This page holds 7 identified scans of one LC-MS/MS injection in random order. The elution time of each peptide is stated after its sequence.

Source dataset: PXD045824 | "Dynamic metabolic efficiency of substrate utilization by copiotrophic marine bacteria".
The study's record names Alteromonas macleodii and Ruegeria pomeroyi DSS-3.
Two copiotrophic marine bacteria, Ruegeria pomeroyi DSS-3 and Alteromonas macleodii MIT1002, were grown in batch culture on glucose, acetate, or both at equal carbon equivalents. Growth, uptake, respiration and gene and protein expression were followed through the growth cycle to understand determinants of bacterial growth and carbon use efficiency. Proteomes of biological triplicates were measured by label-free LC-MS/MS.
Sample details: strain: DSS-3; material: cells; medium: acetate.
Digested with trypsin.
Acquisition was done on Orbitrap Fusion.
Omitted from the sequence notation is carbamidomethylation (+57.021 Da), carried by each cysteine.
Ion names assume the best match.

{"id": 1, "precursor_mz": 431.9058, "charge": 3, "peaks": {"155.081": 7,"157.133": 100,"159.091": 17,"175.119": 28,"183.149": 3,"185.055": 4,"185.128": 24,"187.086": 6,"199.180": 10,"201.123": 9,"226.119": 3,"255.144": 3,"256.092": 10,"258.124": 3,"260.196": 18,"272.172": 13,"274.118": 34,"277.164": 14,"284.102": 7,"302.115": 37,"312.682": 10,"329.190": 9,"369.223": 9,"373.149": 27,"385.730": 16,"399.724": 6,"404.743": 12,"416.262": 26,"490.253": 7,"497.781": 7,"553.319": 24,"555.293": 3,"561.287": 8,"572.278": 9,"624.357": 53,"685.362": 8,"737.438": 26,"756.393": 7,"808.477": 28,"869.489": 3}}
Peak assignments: 157.133 (a2), 159.091 (imm. W), 175.119 (y1), 185.128 (b2), 258.124 (int(WA)), 274.118 (int(DW-CO)), 277.164 (y5^2+), 302.115 (int(DW)), 312.682 (y6^2+), 369.223 (y7^2+), 373.149 (int(DWA)), 404.743 (y8^2+), 416.262 (y4), 497.781 (y9^2+), 553.319 (y5), 555.293 (y10^2+), 624.357 (y6), 737.438 (y7), 808.477 (y8)
Match: AIDWAIAHGLAR 0.99
Retention time: 89.9 min

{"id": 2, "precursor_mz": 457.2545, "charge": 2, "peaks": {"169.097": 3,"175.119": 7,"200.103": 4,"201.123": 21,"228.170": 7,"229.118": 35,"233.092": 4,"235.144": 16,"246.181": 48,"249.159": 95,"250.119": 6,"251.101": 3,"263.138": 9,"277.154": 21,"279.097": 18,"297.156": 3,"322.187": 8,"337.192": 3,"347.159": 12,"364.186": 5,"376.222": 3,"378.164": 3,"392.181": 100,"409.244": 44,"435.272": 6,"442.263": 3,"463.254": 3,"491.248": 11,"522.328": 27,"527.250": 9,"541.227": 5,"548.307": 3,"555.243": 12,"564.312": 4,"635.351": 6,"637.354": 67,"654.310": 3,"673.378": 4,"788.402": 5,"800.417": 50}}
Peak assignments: 201.123 (int(DI-CO)), 228.170 (y2-H2O), 229.118 (int(DI)), 235.144 (int(YV-CO)), 246.181 (y2), 249.159 (a2), 251.101 (int(YD-CO)), 263.138 (int(YV)), 277.154 (b2), 279.097 (int(YD)), 364.186 (a3), 376.222 (int(IYV)), 392.181 (b3), 409.244 (y3), 491.248 (int(DIYV)), 522.328 (y4), 555.243 (int(YDIY)), 637.354 (y5), 800.417 (y6)
Match: LYDIYVK 0.99
Retention time: 75.9 min

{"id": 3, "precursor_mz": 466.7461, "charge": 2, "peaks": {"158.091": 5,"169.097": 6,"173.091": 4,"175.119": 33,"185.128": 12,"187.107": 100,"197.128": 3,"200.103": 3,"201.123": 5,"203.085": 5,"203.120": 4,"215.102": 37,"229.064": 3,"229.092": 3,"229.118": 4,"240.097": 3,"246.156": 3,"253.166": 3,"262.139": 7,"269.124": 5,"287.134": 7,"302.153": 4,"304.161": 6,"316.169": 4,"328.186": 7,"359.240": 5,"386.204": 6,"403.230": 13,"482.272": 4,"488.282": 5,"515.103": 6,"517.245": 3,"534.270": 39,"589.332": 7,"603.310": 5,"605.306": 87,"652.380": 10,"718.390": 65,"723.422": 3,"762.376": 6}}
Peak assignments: 158.091 (y1-NH3), 175.119 (y1), 185.128 (int(IA)), 187.107 (a2), 201.123 (int(VE-CO)), 203.085 (int(AM)), 215.102 (b2), 229.118 (int(VE)), 287.134 (y2-NH3), 302.153 (int(AMV)), 304.161 (y2), 316.169 (int(IAM)), 328.186 (b3), 386.204 (y3-NH3), 403.230 (y3), 517.245 (y4-NH3), 534.270 (y4), 605.306 (y5), 718.390 (y6)
Match: DVIAMVER 0.99
Retention time: 78.8 min

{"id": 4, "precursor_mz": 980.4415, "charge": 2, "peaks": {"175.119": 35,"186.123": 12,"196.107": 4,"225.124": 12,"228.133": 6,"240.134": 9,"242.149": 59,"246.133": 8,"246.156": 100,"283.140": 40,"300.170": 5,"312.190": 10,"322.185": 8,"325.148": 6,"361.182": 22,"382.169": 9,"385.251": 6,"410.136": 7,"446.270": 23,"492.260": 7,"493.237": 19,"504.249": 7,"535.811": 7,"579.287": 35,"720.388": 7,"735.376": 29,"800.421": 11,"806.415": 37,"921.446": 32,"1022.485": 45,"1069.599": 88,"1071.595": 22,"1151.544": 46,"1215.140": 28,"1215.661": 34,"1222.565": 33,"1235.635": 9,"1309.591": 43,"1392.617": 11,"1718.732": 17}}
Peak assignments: 175.119 (y1), 225.124 (b2-NH3), 228.133 (int(AGV)), 242.149 (b2), 246.156 (y2), 361.182 (y3), 410.136 (int(FDM(+15.99))), 504.249 (b4), 579.287 (y5), 735.376 (y7), 806.415 (y8), 921.446 (y9), 1022.485 (y10), 1222.565 (y12), 1309.591 (y13), 1718.732 (y16)
Match: LQFDM(+15.99)SAETDAGVAFDAR 0.99
Retention time: 103.8 min

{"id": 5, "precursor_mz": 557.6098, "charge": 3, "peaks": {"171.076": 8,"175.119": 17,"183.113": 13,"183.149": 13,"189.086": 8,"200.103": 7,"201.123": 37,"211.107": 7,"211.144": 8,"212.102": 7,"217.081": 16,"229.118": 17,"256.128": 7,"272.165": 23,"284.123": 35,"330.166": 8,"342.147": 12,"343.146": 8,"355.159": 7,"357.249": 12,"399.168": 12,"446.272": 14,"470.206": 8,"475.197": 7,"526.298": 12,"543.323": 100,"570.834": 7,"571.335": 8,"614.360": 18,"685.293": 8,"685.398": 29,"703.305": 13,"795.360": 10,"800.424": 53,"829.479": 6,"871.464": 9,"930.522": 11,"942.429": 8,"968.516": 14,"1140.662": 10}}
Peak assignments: 175.119 (y1), 201.123 (a2), 211.107 (b2-H2O), 212.102 (int(NP)), 229.118 (b2), 256.128 (int(PGT)), 272.165 (y5^2+), 284.123 (int(PAD)), 342.147 (b3-H2O), 355.159 (int(PADA)), 399.168 (b4-H2O), 446.272 (y4), 470.206 (b5-H2O), 526.298 (y5-NH3), 543.323 (y5), 614.360 (y6), 685.293 (b7-H2O), 685.398 (y7), 703.305 (b7), 800.424 (y8), 871.464 (y9), 968.516 (y10)
Match: EVMGATNPADAAPGTIR 0.99
Likely also present: TDIAQPLTTADGKPLK/3 at m/z 556.98, with 217.081 (b2), 330.166 (b3), 357.249 (y3), 829.479 (y8), 930.522 (y9), 1140.662 (y11)
Retention time: 68.0 min

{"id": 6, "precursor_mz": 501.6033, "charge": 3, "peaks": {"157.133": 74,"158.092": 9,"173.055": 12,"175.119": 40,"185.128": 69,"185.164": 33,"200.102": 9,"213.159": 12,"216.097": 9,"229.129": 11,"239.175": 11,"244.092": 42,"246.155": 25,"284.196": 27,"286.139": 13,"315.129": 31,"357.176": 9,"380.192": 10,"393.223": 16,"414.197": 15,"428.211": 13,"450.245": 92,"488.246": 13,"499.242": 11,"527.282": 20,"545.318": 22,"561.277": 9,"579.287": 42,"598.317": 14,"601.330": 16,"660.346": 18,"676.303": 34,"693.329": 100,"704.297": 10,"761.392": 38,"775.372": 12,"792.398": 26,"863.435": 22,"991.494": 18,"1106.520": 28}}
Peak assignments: 157.133 (a2), 158.092 (y1-NH3), 173.055 (int(DG)), 175.119 (y1), 185.128 (b2), 185.164 (int(LV-CO)), 200.102 (int(GAA)), 213.159 (int(LV)), 216.097 (int(NE-CO)), 229.129 (y2-NH3), 244.092 (int(NE)), 246.155 (y2), 284.196 (b3), 286.139 (int(IDG)), 315.129 (int(DGAA)), 357.176 (int(IDGA)), 393.223 (y3), 414.197 (int(AVNE)), 450.245 (y4), 561.277 (y5-H2O), 579.287 (y5), 676.303 (y6-NH3), 693.329 (y6), 775.372 (y7-NH3), 792.398 (y7), 863.435 (y8), 991.494 (y10), 1106.520 (y11)
Match: ALVIDGAAVNEGFAR 0.99
Retention time: 92.7 min

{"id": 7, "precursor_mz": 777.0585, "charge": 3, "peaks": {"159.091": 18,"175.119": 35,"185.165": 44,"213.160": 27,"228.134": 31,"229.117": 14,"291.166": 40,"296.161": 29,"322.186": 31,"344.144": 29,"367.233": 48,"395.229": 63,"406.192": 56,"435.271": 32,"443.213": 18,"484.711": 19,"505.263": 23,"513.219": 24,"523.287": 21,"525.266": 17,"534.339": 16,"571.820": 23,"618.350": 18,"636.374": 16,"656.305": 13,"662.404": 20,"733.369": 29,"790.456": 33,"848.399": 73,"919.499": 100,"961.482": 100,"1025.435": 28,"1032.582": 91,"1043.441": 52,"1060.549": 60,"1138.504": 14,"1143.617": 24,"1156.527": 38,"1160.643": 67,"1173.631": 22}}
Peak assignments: 185.165 (int(LV-CO)), 213.160 (int(LV)), 229.117 (int(ID)), 291.166 (y3), 344.144 (int(IDD)), 406.192 (y4), 443.213 (int(VIDD)), 505.263 (y5), 525.266 (b6), 618.350 (y6), 656.305 (b7), 733.369 (y7), 848.399 (y8), 961.482 (y9), 1025.435 (b12-H2O), 1043.441 (b12), 1060.549 (y10), 1156.527 (b13), 1173.631 (y11)
Match: APDAGLMGDGTGILVIDDLVDSGK 0.99
Retention time: 136.7 min